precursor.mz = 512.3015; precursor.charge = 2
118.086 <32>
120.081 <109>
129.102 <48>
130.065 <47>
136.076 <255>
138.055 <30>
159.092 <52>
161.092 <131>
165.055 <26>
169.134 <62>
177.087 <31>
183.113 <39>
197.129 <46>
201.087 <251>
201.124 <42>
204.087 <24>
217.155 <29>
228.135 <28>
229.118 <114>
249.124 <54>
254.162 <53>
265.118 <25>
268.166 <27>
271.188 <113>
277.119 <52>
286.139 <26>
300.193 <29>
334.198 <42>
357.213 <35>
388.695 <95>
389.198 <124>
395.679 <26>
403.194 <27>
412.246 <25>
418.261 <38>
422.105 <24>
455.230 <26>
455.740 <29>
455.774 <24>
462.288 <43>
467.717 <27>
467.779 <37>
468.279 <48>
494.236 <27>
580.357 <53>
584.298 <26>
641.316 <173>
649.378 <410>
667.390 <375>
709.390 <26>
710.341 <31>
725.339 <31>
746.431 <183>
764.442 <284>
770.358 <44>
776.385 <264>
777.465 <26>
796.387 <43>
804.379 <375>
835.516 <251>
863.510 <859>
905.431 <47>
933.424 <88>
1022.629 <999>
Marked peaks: -
Proposed peptide: unknown

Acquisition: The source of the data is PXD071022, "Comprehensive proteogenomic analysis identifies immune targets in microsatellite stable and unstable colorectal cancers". The sample under study is from Homo sapiens. Sample conditions: material: primary tumor tissue (large intestine); clinical group: mucinous adenocarcinoma; extract: HLA class I peptides (W6/32 immunoprecipitation). The analysis was done without digesting the sample with a protease. Instrument = Orbitrap Ascend.